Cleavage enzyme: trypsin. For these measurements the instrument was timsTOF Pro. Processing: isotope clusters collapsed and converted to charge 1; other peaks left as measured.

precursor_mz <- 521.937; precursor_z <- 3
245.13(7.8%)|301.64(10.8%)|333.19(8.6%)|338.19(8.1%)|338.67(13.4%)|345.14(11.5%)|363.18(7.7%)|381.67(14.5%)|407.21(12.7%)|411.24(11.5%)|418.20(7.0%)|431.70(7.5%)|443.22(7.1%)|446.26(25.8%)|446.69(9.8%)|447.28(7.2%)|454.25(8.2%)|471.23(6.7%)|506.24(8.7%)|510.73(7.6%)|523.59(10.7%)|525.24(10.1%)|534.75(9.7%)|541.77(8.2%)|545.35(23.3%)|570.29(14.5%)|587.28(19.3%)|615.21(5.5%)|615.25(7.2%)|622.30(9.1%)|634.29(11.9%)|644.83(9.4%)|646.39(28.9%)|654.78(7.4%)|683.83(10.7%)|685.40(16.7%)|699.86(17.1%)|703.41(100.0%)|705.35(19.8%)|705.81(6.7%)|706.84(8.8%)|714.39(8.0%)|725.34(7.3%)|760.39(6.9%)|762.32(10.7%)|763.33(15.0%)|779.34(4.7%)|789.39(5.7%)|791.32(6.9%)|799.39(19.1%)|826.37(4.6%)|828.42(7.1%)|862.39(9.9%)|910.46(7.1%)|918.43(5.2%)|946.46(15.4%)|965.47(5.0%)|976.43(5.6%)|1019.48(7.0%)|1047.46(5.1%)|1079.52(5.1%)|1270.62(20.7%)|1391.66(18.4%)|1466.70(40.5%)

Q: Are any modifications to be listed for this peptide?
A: Yes. The peptide carries the following: carbamidomethylation on C6.

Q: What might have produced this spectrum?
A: FKDPNC(+57.02)VGTVLASR (confidence 0.99)

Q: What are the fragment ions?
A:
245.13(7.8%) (y2-NH3)|301.64(10.8%) (b5(2+))|333.19(8.6%) (y3)|338.19(8.1%) (?)|338.67(13.4%) (?)|345.14(11.5%) (?)|363.18(7.7%) (?)|381.67(14.5%) (b6(2+))|407.21(12.7%) (?)|411.24(11.5%) (?)|418.20(7.0%) (?)|431.70(7.5%) (?)|443.22(7.1%) (?)|446.26(25.8%) (y4)|446.69(9.8%) (?)|447.28(7.2%) (?)|454.25(8.2%) (?)|471.23(6.7%) (b4-NH3)|506.24(8.7%) (?)|510.73(7.6%) (?)|523.59(10.7%) (?)|525.24(10.1%) (?)|534.75(9.7%) (?)|541.77(8.2%) (?)|545.35(23.3%) (y5)|570.29(14.5%) (?)|587.28(19.3%) (?)|615.21(5.5%) (?)|615.25(7.2%) (?)|622.30(9.1%) (?)|634.29(11.9%) (?)|644.83(9.4%) (y12(2+))|646.39(28.9%) (y6)|654.78(7.4%) (?)|683.83(10.7%) (?)|685.40(16.7%) (y7-H2O)|699.86(17.1%) (y13-H2O(2+))|703.41(100.0%) (y7)|705.35(19.8%) (?)|705.81(6.7%) (?)|706.84(8.8%) (?)|714.39(8.0%) (?)|725.34(7.3%) (?)|760.39(6.9%) (?)|762.32(10.7%) (b6)|763.33(15.0%) (?)|779.34(4.7%) (?)|789.39(5.7%) (?)|791.32(6.9%) (?)|799.39(19.1%) (?)|826.37(4.6%) (?)|828.42(7.1%) (?)|862.39(9.9%) (?)|910.46(7.1%) (?)|918.43(5.2%) (b8)|946.46(15.4%) (?)|965.47(5.0%) (?)|976.43(5.6%) (?)|1019.48(7.0%) (?)|1047.46(5.1%) (?)|1079.52(5.1%) (?)|1270.62(20.7%) (y12-H2O)|1391.66(18.4%) (?)|1466.70(40.5%) (?)

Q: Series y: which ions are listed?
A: y3, y4, y5, y6, y7 and y12.